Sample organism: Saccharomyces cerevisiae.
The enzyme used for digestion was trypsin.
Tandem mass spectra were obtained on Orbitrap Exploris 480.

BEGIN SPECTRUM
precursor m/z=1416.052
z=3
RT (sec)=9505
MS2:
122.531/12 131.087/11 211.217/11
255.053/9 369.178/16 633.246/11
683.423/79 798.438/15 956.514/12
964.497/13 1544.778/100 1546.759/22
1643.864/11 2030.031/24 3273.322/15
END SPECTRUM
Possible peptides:
#1 IVLNENPLNFFAQVEQAAFAPSTTVPYQEASADPVLQAR | 0.60
Measured neutral mass: 4245.134 Da
Fragment assignments: 683.423 is y6 | 798.438 is y7 | 956.514 is y9 | 1544.778 is y14 | 1546.759 is y29 2+ | 1643.864 is y15 | 2030.031 is y19